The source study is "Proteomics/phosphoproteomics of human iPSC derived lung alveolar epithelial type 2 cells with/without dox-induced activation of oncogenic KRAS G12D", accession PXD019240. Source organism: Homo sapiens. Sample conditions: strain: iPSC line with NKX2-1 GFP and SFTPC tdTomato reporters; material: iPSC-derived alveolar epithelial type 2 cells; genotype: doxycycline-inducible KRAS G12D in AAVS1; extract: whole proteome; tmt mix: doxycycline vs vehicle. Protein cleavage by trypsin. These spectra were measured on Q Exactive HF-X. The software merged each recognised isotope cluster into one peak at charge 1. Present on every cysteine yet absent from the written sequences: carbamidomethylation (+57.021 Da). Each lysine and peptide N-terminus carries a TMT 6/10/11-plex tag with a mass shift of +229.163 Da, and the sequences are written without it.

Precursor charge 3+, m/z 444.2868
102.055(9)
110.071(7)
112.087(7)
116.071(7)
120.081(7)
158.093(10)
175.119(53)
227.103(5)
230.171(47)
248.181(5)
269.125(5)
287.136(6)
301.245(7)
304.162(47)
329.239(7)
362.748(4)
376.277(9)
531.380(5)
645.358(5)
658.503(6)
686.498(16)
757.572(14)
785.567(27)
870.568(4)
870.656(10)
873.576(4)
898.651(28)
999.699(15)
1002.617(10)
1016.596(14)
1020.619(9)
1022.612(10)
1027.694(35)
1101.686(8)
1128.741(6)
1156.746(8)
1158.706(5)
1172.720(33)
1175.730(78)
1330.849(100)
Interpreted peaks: 175.119 is y1; 304.162 is y2; 645.358 is y5; 1002.617 is y6; 329.239 is b1; 686.498 is b2; 785.567 is b3; 898.651 is b4; 1027.694 is b5; 1156.746 is b6; 158.093 is y1-NH3; 287.136 is y2-NH3; 301.245 is a1; 658.503 is a2; 757.572 is a3; 870.656 is a4; 999.699 is a5; 1128.741 is a6; 1330.849 is parent; 102.055 is imm. E; 112.087 is imm. R-NH3; 230.171 is tag ion
Peptide: VKVLEER [0.99]
Mods: only the fixed ones; Monoisotopic mass: 1329.8386 Da; Precursor mass error: -0.0 ppm; Backbone bonds with an ion: 6 of 6; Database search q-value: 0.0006; Observed mass: 1329.839 Da; Residues the ladder does not order: none